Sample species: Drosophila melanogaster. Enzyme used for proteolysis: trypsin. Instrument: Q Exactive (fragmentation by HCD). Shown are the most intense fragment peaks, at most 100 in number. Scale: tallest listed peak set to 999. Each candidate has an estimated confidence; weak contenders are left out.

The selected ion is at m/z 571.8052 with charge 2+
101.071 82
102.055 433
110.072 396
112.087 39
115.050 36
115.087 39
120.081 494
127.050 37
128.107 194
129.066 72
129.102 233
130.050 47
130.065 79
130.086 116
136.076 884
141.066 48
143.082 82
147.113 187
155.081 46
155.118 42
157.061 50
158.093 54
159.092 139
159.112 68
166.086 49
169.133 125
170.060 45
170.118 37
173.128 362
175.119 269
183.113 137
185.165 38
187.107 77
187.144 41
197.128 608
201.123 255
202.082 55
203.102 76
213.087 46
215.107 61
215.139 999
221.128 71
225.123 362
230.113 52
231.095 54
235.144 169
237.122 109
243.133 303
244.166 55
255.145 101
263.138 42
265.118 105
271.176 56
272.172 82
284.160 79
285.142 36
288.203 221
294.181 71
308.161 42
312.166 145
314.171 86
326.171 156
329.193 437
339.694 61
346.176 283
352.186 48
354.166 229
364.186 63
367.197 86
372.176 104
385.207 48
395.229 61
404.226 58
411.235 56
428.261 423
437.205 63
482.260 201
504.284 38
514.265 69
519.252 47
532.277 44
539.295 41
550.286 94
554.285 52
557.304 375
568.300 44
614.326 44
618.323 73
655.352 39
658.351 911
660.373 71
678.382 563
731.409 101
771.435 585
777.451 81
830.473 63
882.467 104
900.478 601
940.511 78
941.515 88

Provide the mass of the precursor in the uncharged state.
1141.596 Da, the result of (m/z minus 1.00728) times 2.

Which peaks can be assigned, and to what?
215.139: a2+, 658.351: y6+, 900.478: y8+, 771.435: y7+, 329.193: y3+, 102.055: a1+, 428.261: y4+, 557.304: y5+, 225.123: b2-H2O+, 243.133: b2+, 175.119: y1+, 354.166: b3-H2O+, 312.166: y3-NH3+, 882.467: y8-H2O+, 372.176: b3+, 255.145: y2-NH3+, 272.172: y2+, 411.235: y4-NH3+, 158.093: y1-NH3+, 155.081: int GP, 568.300: b5-H2O+, 539.295: y5-H2O+, 112.087: imm. R-NH3

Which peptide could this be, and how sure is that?
ELELTEVGPR
Confidence in the match: 99%
Other contenders: none

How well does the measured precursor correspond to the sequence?
Theoretical m/z 571.8062; mass error -1.8 ppm.

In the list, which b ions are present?
b2 and b3.